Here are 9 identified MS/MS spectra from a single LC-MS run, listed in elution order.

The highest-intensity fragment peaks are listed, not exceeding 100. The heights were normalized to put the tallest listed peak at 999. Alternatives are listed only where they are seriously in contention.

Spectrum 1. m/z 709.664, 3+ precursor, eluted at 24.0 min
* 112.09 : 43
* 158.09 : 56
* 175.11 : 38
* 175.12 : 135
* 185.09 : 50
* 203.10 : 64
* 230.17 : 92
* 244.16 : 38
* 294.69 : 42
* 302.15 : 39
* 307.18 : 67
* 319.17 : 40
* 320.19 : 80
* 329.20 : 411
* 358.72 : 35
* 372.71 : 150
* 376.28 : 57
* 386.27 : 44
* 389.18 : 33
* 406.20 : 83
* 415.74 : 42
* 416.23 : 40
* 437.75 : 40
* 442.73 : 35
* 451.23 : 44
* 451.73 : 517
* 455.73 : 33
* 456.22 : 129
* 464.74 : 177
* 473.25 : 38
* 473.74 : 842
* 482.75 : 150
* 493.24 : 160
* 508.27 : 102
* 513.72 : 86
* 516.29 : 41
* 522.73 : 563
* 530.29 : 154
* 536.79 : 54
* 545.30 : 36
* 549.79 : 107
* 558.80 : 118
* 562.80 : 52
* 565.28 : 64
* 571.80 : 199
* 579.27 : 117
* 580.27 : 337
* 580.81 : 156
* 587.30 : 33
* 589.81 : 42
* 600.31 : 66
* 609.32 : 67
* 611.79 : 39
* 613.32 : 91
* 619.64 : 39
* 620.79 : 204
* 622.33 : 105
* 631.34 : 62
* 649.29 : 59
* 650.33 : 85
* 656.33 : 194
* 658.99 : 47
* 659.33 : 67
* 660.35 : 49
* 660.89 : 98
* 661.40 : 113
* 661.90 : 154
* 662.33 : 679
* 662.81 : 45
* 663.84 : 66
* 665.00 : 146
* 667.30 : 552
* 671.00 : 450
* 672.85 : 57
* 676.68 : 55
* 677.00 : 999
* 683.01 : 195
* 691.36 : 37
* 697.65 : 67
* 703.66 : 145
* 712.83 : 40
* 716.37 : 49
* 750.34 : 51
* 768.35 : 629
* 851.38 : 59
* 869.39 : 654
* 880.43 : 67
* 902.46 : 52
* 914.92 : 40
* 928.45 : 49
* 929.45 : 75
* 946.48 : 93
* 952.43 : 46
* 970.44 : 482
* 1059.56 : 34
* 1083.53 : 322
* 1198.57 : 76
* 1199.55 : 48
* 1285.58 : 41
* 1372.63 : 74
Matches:
#1 [TMT6plex]-RTTS[Phospho]SSDLTTTSSSSGSR 90%
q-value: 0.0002
Precursor neutral mass: 2125.970 Da
Stretches of unproven order: G16-S17
Annotated peaks: 112.09: Imm-R-NH3, 158.09: y1-NH3, 175.11: internal-TT-CO, 175.12: y1, 185.09: internal-TT-H2O, 203.10: internal-TT, 230.17: whole tag, 244.16: b2++, 294.69: b3++, 302.15: y3-NH3, 319.17: y3, 329.20: b4-H3PO4++, 372.71: b5-H3PO4++, 386.27: b1, 389.18: y4-NH3, 406.20: y4, 416.23: b6-H3PO4++, 456.22: b6-H2O++, 473.74: b7-H3PO4++, 493.24: y5, 513.72: b7-H2O++, 522.73: b7++, 530.29: b8-H3PO4++, 579.27: b8++, 580.27: y6, 580.81: b9-H3PO4++, 620.79: b9-H2O++, 631.34: b10-H3PO4++, 649.29: y7-H2O, 667.30: y7, 677.00: precursor-H3PO4+++, 703.66: precursor-H2O+++, 750.34: y8-H2O, 768.35: y8, 851.38: y9-H2O, 869.39: y9, 946.48: b7-H3PO4, 952.43: y10-H2O, 970.44: y10, 1059.56: b8-H3PO4, 1083.53: y11, 1198.57: y12, 1285.58: y13, 1372.63: y14

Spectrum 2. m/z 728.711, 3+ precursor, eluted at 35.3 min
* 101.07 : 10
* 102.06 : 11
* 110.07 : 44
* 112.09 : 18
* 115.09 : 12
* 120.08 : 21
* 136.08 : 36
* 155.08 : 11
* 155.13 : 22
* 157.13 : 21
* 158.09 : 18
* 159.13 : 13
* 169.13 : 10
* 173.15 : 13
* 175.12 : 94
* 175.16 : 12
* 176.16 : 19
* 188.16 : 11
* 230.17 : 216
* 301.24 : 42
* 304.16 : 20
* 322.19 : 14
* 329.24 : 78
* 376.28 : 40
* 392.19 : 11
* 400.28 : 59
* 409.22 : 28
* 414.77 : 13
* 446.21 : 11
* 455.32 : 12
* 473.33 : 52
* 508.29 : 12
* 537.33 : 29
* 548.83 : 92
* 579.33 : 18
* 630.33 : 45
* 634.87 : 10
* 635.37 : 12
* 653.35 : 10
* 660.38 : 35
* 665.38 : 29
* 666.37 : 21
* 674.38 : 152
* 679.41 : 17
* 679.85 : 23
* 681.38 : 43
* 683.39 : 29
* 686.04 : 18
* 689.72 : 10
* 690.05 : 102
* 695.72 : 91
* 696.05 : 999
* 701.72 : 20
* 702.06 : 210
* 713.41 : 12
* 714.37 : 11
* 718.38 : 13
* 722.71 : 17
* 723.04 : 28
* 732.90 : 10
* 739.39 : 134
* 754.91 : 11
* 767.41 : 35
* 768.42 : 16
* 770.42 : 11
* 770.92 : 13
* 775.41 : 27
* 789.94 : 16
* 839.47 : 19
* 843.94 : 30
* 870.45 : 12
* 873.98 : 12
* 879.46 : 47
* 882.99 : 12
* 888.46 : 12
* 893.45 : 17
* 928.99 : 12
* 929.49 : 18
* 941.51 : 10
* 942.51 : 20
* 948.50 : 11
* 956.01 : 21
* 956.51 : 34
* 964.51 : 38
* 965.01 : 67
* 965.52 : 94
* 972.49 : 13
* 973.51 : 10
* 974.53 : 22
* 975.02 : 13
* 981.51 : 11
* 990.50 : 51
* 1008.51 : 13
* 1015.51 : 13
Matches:
#1 [TMT6plex]-VAHSDK[TMT6plex]PGS[Phospho]TSAVSFR 98%
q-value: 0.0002
Precursor neutral mass: 2183.111 Da
Stretches of unproven order: S4-D5, P7-S9, T10-S11
Annotated peaks: 110.07: Imm-H, 112.09: Imm-R-NH3, 120.08: Imm-F, 155.08: internal-PG, 158.09: y1-NH3, 175.12: y1, 230.17: whole tag, 301.24: a1, 322.19: y2, 329.24: b1, 392.19: y3-NH3, 400.28: b2, 409.22: y3, 455.32: internal-K[TMT6plex]P, 508.29: y4, 537.33: b3, 548.83: b6++, 579.33: y5, 660.38: b9-H3PO4++, 674.38: y11-H3PO4++, 696.05: precursor-H3PO4+++, 714.37: y11-H2O++, 722.71: precursor-H2O+++, 723.04: precursor-NH3+++, 739.39: b5, 767.41: y7, 775.41: y13-H3PO4++, 789.94: b12-H3PO4++, 839.47: b13-H3PO4++, 843.94: y14-H3PO4++, 879.46: b13-H2O++, 882.99: b14-H3PO4++, 888.46: b13++, 893.45: y9-H3PO4, 990.50: y10-H3PO4

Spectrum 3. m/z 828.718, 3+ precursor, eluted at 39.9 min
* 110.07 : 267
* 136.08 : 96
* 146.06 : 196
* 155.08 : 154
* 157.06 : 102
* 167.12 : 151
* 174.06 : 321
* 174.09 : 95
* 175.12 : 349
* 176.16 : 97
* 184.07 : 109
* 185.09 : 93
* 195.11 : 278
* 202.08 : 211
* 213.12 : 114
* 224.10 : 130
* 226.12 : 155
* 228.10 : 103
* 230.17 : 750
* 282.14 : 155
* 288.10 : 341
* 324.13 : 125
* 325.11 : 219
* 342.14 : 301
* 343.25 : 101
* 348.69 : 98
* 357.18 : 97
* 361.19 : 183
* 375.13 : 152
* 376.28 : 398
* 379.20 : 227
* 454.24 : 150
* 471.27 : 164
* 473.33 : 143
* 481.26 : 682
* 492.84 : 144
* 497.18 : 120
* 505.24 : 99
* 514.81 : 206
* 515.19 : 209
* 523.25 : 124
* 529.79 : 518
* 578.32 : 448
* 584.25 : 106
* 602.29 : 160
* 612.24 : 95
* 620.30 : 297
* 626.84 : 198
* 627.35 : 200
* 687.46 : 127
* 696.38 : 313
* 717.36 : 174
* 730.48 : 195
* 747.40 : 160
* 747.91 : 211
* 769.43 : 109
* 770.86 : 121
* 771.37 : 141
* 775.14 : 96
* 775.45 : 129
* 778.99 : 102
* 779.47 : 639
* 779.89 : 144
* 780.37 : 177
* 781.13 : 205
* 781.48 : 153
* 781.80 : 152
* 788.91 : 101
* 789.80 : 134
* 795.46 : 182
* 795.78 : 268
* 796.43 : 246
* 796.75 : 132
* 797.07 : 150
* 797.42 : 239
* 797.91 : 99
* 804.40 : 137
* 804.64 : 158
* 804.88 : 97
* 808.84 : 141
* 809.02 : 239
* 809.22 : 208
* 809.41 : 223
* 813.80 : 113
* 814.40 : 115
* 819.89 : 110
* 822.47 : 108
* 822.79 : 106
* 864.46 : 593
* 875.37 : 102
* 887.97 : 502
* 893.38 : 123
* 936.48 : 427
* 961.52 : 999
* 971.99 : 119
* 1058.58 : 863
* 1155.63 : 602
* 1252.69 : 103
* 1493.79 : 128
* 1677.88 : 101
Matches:
#1 [Acetyl]-MNSGT[Phospho]PPPSPSGPPPPPAPQPQAR 95%
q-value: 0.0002
Precursor neutral mass: 2483.132 Da
Stretches of unproven order: G4-T5, P8-S9, P10-G12, P17-A18, P19-Q20, P21-A23
Annotated peaks: 146.06: a1, 155.08: internal-GP, 167.12: internal-PP-CO, 174.06: b1, 174.09: internal-NS-CO, 175.12: y1, 184.07: internal-NS-H2O, 185.09: internal-PS, 195.11: internal-PP, 202.08: internal-NS, 226.12: internal-PQ, 282.14: internal-PPS, 288.10: b2, 348.69: y6++, 375.13: b3, 379.20: internal-PPPS, 471.27: y4, 481.26: y9++, 515.19: b5-H3PO4, 523.25: internal-PPSPSG, 529.79: y10++, 578.32: y11++, 612.24: b6-H3PO4, 626.84: y12++, 627.35: y12++ isotope, 696.38: y6, 747.40: y15++, 747.91: y15++ isotope, 864.46: y8, 887.97: y18++, 893.38: b9-H3PO4, 936.48: y19++, 961.52: y9, 1058.58: y10, 1155.63: y11, 1252.69: y12, 1493.79: y15, 1677.88: y17

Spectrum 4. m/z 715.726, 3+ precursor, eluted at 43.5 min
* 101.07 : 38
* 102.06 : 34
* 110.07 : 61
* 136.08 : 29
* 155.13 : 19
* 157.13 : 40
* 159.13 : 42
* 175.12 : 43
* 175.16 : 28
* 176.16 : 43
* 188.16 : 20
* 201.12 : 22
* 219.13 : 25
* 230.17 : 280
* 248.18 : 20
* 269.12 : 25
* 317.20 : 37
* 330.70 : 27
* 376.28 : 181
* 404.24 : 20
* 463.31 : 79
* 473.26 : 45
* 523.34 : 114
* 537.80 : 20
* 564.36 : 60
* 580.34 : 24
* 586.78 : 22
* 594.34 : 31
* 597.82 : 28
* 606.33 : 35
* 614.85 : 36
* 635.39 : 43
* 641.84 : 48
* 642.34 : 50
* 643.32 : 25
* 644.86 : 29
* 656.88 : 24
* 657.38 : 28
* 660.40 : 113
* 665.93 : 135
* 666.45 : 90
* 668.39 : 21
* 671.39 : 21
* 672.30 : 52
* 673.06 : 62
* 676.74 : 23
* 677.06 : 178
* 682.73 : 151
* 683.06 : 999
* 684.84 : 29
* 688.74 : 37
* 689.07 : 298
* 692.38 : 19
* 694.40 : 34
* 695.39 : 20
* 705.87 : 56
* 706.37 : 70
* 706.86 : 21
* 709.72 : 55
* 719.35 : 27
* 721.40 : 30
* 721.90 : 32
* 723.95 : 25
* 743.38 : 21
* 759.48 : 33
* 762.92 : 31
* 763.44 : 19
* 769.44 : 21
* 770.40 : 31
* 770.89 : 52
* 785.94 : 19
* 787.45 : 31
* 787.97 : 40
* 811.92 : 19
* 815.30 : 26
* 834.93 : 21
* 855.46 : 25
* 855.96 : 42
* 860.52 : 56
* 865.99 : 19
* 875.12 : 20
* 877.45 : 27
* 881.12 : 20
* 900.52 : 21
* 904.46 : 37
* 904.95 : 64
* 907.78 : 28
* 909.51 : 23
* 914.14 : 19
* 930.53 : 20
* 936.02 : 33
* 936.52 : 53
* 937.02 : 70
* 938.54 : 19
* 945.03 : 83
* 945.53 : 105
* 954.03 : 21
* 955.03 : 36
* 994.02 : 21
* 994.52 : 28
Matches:
#1 [TMT6plex]-SSS[Phospho]EDK[TMT6plex]ITVHFK[TMT6plex] 95%
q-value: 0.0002
Precursor neutral mass: 2144.156 Da
Stretches of unproven order: E4-D5
Annotated peaks: 102.06: Imm-E, 110.07: Imm-H, 230.17: whole tag, 317.20: b1, 330.70: y3++, 376.28: y1, 404.24: b2, 473.26: b3-H3PO4, 523.34: y2, 537.80: b6-H3PO4++, 586.78: b6++, 594.34: b7-H3PO4++, 644.86: b8-H3PO4++, 660.40: y3, 665.93: y7++, 683.06: precursor-H3PO4+++, 684.84: b8-H2O++, 694.40: b9-H3PO4++, 709.72: precursor-H2O+++, 743.38: b9++, 759.48: y4, 762.92: b10-H3PO4++, 787.97: y9++, 811.92: b10++, 815.30: b5, 860.52: y5, 865.99: y11-H3PO4++

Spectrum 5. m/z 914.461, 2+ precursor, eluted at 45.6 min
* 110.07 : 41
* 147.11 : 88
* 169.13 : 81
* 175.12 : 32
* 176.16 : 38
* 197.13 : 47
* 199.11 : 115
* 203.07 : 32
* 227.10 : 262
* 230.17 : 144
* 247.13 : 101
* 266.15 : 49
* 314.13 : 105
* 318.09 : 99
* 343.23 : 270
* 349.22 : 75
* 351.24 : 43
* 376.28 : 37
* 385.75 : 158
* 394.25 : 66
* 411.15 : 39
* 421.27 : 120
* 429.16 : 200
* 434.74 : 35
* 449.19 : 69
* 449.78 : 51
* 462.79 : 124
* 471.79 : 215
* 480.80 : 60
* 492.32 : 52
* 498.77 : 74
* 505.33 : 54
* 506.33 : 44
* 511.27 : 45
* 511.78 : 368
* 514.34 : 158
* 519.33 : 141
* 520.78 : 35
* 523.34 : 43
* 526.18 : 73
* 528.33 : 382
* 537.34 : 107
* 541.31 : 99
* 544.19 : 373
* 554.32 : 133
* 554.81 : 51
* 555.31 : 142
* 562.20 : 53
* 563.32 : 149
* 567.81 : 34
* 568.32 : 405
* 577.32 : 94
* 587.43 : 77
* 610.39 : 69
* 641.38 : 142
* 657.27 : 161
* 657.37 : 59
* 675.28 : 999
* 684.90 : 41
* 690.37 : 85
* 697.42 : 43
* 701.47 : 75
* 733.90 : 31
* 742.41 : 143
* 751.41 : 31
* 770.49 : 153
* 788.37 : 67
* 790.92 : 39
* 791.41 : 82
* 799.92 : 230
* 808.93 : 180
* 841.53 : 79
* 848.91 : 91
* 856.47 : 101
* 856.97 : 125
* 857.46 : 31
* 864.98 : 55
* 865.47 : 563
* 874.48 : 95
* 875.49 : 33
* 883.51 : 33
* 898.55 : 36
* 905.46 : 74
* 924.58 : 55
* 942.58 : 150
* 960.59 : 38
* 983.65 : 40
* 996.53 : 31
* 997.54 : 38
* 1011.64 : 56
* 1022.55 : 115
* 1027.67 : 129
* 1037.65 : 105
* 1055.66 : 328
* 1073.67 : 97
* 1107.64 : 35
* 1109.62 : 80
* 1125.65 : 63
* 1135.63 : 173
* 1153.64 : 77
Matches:
#1 [TMT6plex]-K[TMT6plex]NS[Phospho]ATIPESDDL 99%
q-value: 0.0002
Precursor neutral mass: 1826.907 Da
Stretches of unproven order: S3-T5, P7-E8, S9-D10
Annotated peaks: 199.11: internal-PE-CO, 203.07: internal-SD, 227.10: internal-PE, 230.17: whole tag, 247.13: y2, 314.13: internal-PES, 318.09: internal-SDD, 429.16: internal-PESD, 449.19: y4, 528.33: b6-H3PO4++, 544.19: internal-PESDD, 568.32: b6-H2O++, 577.32: b6++, 587.43: b1, 641.38: b8-H3PO4++, 657.27: y6-H2O, 675.28: y6, 684.90: b9-H3PO4++, 690.37: b8++, 701.47: b2, 742.41: b10-H3PO4++, 770.49: b3-H3PO4, 788.37: y7, 791.41: b10++, 799.92: b11-H3PO4++, 841.53: b4-H3PO4, 848.91: b11++, 865.47: precursor-H3PO4++, 905.46: precursor-H2O++, 942.58: b5-H3PO4, 1022.55: b5-H2O, 1055.66: b6-H3PO4, 1125.65: a6, 1135.63: b6-H2O, 1153.64: b6

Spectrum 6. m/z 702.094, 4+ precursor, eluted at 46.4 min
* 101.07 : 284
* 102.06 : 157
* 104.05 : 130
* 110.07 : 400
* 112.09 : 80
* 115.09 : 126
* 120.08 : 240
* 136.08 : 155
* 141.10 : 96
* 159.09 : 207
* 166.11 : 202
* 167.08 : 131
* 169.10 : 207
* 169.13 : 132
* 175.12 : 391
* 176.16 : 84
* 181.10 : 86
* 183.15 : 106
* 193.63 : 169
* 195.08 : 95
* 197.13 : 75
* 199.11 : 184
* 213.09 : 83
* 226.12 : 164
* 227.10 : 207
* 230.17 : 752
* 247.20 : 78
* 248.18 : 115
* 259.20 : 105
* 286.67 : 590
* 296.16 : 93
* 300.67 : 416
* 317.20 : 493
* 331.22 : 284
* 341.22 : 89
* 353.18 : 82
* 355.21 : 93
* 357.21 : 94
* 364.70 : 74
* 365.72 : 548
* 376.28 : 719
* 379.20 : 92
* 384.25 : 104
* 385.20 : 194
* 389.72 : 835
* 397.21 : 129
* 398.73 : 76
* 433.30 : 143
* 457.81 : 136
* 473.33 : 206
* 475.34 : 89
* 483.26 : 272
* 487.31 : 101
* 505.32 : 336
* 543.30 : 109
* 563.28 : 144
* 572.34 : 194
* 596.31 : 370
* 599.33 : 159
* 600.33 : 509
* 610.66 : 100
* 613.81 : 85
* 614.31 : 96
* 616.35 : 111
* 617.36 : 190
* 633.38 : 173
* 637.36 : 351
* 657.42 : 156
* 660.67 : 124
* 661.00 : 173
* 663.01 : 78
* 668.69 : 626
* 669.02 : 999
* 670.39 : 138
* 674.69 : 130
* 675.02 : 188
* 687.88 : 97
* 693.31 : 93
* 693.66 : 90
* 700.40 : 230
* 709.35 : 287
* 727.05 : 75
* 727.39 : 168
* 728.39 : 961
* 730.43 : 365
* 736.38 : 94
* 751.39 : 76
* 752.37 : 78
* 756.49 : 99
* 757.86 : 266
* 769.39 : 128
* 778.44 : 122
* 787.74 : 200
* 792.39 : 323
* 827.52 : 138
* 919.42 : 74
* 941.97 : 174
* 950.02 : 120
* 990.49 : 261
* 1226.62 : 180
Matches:
#1 [TMT6plex]-SPWQPPTTPS[Phospho]PEPEPVPEPDRR 90%
#2 [TMT6plex]-SPWQPPTT[Phospho]PSPEPEPVPEPDRR 10%
These differ only in where the modification sits.
Precursor neutral mass: 2804.347 Da
Stretches of unproven order: P2-W3, P5-S10, P11-E12, P13-E14, P15-V16, P17-E18, P19-D20
Annotated peaks for the leading candidate: 101.07: Imm-Q, 102.06: Imm-E, 112.09: Imm-R-NH3, 159.09: Imm-W, 166.11: y2++, 175.12: y1, 230.17: whole tag, 296.16: internal-PPT, 317.20: b1, 331.22: y2, 385.20: y6++, 397.21: internal-PPTT, 483.26: y8++, 543.30: y4, 572.34: a3, 596.31: y10++, 600.33: b3, 700.40: a4, 709.35: y12++, 728.39: b4, 751.39: y6-H2O, 752.37: y6-NH3, 769.39: y6, 792.39: y14-H3PO4++, 941.97: y17-H3PO4++, 990.49: y18-H3PO4++

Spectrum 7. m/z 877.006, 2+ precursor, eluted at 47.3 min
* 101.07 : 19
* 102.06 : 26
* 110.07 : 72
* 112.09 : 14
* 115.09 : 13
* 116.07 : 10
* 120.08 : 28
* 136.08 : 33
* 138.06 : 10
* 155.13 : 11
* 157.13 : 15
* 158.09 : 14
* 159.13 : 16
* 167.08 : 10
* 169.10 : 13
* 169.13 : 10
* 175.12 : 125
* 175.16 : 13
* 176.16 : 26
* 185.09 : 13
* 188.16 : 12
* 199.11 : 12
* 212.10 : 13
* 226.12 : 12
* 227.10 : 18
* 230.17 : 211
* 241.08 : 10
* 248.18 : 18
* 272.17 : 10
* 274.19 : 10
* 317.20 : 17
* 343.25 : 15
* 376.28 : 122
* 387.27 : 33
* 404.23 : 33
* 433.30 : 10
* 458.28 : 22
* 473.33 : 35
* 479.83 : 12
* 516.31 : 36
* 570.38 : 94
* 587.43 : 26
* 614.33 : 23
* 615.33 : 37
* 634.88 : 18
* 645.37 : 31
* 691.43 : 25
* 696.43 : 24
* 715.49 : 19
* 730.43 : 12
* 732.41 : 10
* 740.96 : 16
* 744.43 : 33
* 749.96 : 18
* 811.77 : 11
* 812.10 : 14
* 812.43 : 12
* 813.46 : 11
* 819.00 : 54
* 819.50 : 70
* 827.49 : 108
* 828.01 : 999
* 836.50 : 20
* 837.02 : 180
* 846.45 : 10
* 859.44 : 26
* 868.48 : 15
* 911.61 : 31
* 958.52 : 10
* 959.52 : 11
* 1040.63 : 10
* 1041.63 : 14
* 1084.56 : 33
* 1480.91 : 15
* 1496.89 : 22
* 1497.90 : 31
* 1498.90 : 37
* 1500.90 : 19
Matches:
#1 [TMT6plex]-K[TMT6plex]QIT[Phospho]VEELVR 99%
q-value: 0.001
Precursor neutral mass: 1751.997 Da
Stretches of unproven order: I3-T4, V5-E6
Annotated peaks: 101.07: Imm-Q, 102.06: Imm-E, 112.09: Imm-R-NH3, 158.09: y1-NH3, 175.12: y1, 230.17: whole tag, 274.19: y2, 387.27: y3, 516.31: y4, 587.43: b1, 634.88: b7-H3PO4++, 691.43: b8-H3PO4++, 715.49: b2, 740.96: b9-H3PO4++, 744.43: y6, 828.01: precursor-H3PO4++, 911.61: b4-H3PO4, 1480.91: b9-H3PO4

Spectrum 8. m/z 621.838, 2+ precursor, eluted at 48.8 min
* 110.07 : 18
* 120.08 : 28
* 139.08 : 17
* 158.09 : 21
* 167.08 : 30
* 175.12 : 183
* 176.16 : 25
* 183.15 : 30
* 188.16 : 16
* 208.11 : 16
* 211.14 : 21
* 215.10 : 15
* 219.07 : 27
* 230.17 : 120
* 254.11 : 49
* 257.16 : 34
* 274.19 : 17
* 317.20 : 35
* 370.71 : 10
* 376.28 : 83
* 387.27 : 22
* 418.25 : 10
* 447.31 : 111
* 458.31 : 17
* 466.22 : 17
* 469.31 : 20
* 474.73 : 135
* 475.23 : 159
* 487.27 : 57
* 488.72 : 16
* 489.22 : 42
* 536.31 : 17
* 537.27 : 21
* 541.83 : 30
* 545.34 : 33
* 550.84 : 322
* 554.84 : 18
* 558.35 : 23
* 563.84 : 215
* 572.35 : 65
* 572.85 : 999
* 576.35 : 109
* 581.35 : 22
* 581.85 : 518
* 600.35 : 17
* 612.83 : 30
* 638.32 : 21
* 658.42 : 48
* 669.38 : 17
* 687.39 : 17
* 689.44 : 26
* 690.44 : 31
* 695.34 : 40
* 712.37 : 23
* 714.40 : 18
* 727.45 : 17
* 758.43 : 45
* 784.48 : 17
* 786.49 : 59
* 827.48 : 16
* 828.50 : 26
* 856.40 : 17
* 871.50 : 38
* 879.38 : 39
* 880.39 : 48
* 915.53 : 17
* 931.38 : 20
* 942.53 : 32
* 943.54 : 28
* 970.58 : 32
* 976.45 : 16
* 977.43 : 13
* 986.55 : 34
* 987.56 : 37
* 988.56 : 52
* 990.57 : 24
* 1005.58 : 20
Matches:
#1 [TMT6plex]-STS[Phospho]LSALVR 98%
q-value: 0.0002
Precursor neutral mass: 1241.661 Da
Stretches of unproven order: none
Annotated peaks: 158.09: y1-NH3, 175.12: y1, 230.17: whole tag, 257.16: y2-NH3, 274.19: y2, 317.20: b1, 387.27: y3, 418.25: b2, 458.31: y4, 487.27: b3-H3PO4, 545.34: y5, 572.85: precursor-H3PO4++, 600.35: b4-H3PO4, 612.83: precursor-H2O++, 658.42: y6, 687.39: b5-H3PO4, 727.45: y7-H3PO4, 758.43: b6-H3PO4, 828.50: y8-H3PO4, 856.40: b6, 871.50: b7-H3PO4, 970.58: b8-H3PO4

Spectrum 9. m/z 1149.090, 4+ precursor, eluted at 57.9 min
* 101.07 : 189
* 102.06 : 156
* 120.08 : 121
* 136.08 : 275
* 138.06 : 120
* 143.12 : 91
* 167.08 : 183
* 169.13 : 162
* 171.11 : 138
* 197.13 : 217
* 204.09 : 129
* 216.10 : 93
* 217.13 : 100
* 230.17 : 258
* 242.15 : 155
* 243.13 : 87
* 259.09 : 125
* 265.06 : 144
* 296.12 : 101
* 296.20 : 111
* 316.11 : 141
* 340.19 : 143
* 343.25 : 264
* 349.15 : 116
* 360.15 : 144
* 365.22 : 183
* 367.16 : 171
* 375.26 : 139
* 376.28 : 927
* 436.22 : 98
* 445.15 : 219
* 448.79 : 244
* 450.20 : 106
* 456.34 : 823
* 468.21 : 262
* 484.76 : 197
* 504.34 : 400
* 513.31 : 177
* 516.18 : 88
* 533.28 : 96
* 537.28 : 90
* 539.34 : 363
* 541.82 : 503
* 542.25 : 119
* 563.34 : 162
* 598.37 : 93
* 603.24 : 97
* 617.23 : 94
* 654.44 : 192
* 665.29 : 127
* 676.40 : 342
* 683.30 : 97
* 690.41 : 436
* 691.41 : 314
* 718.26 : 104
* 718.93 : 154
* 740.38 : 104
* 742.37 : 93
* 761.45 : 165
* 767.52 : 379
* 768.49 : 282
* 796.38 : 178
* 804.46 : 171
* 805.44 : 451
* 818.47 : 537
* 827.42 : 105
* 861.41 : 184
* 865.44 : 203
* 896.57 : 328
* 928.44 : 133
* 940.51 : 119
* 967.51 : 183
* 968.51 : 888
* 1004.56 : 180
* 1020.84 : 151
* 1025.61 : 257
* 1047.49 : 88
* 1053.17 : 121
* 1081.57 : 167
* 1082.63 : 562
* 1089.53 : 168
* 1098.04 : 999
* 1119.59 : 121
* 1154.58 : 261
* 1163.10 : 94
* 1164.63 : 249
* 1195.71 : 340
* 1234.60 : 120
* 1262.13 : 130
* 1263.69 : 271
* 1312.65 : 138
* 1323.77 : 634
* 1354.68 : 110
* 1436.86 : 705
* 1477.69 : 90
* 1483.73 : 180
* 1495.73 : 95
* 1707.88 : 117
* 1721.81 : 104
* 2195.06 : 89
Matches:
#1 [TMT6plex]-IIPTLEEGLQLPS[Phospho]PTATSQLPLESDAVEC[Carbamidomethyl]LNYQHYK[TMT6plex] 85%
#2 [TMT6plex]-IIPTLEEGLQLPSPT[Phospho]ATSQLPLESDAVEC[Carbamidomethyl]LNYQHYK[TMT6plex] 10%
These differ only in where the modification sits.
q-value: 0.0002
Precursor neutral mass: 4592.331 Da
Stretches of unproven order: P3-T4, P12-A16, S18-Q19, P21-D25, A26-V27, C29-L30
Annotated peaks for the leading candidate: 101.07: Imm-Q, 102.06: Imm-E, 136.08: Imm-Y, 143.12: internal-GL-CO, 171.11: internal-GL, 216.10: internal-SQ, 230.17: whole tag, 242.15: internal-LQ, 243.13: internal-LE, 259.09: internal-EE, 265.06: internal-PS[Phospho], 316.11: internal-EEG, 340.19: internal-PLE, 343.25: b1, 376.28: y1, 456.34: b2, 539.34: y2, 542.25: internal-PLESD, 654.44: b4, 676.40: y3, 742.37: y9++, 767.52: b5, 804.46: y4, 827.42: y11++, 896.57: b6, 967.51: y5, 1025.61: b7, 1081.57: y6, 1082.63: b8, 1089.53: y16-NH3++, 1098.04: y16++, 1154.58: y17++, 1195.71: b9, 1262.13: y19++, 1312.65: y20++, 1323.77: b10, 1354.68: y8, 1436.86: b11, 1483.73: y9, 2195.06: y16

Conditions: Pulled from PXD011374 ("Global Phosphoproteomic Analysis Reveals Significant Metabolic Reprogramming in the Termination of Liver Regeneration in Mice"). This one is from Mus musculus. The study maps protein phosphorylation in mouse liver at day 5 after partial hepatectomy, the termination phase of liver regeneration. It compares this with control liver. Samples were TMT-labelled and pooled, fractionated by high-pH reverse-phase chromatography, and phosphopeptides were enriched before LC-MS/MS. Experimental condition: material: liver; extract: phosphopeptides (IMAC enrichment). Proteins were subjected to digestion with trypsin. The fragmentation method was HCD, and the measurements were made on Q Exactive Plus.